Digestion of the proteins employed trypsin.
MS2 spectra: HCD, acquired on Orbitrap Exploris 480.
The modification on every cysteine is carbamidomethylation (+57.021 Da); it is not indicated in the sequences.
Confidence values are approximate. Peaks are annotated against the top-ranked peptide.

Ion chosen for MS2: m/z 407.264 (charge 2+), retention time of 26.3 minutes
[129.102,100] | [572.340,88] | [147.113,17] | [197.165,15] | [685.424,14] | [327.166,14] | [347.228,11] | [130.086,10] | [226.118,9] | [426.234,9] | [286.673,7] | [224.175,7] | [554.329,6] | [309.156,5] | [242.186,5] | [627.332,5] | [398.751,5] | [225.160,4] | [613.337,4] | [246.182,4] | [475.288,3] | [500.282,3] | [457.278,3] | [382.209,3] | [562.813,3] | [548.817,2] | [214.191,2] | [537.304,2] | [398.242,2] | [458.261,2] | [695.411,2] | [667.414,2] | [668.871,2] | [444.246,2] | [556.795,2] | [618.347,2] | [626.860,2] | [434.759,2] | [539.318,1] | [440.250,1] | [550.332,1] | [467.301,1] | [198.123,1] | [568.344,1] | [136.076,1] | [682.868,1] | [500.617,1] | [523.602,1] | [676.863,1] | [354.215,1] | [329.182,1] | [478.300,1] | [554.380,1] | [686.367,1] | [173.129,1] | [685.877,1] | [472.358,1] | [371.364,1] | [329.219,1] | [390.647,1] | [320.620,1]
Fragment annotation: y1 +K (147.113), y2 +V (246.182), y3 +T (347.228), y4 +Q (475.288), y5 +P (572.340), y5 2+ (286.673), y6 +L (685.424), b2 +KL (242.186), b4 +PQ (467.301), b5 +T (568.344), b6 +V (667.414), y1-H2O (129.102), y1-NH3 (130.086), y3-H2O (329.219), y4-H2O (457.278), y4-NH3 (458.261), y5-H2O (554.329), b2-H2O (224.175), b2-NH3 (225.160), b5-H2O (550.332), a2 (214.191), parent-NH3 2+ (398.751), internal PQ-CO (198.123), internal PQ (226.118), internal PQT-H2O (309.156), internal PQT (327.166), internal QTV (329.182), internal PQTV (426.234), internal LPQT (440.250)
Match: KLPQTVK - 99%
Modified residues: none
Molecular formula: C37H68N10O10
Bonds covered: 6 of 6
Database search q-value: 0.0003
Peptide ends: one end was not made by the enzyme
Stretches of unproven order: none